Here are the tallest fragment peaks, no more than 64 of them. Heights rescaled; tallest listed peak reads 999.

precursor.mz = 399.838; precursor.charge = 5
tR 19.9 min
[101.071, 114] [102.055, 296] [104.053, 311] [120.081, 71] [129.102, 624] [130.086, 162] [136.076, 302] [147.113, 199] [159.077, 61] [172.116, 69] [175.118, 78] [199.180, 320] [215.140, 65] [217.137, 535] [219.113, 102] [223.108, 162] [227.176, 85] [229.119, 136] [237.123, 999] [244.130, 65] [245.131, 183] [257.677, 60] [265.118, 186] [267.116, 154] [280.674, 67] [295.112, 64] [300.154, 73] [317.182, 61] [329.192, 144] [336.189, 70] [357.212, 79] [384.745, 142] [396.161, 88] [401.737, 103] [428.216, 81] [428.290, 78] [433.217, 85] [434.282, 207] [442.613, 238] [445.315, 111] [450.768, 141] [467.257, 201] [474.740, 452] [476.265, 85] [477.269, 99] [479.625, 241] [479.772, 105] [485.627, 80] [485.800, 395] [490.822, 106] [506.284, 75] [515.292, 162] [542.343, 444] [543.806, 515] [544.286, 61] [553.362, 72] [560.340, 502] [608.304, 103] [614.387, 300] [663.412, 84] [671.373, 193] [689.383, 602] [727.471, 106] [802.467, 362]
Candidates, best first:
* LLAKIDAQLESGDRKPIK (confidence 90%)
Molecular formula: C88H155N25O27 | Calculated monoisotopic mass: 1994.1524 Da | Share of listed intensity explained: 19% | Cleavages seen: 5 of 17 | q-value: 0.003 | Protein match: Small ribosomal subunit protein uS19 (rpsS, B2UMT6) | Position in protein: 15-32 | Species: Akkermansia muciniphila | Measured neutral mass: 1994.154 Da | Residues the ladder does not order: A3-D6, A7-L9, S11-I17
Peak identities: 147.113 = y1+, 450.768 = y8++, 515.292 = y9++, 671.373 = y12++, 227.176 = b2+, 129.102 = y1-H2O+, 130.086 = y1-NH3+, 506.284 = y9-H2O++, 199.180 = a2+, 101.071 = immonium Q, 102.055 = immonium E

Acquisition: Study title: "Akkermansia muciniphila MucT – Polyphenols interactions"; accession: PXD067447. The origin of the sample is Akkermansia muciniphila ATCC BAA-835. Conditions of this sample: strain: MucT (ATCC BAA-835); material: cells; medium: basal medium; treatment: vehicle control; time: 12 h. The proteins underwent trypsin digestion. The peptide ions were fragmented by HCD; the mass spectrometer was Orbitrap Exploris 480.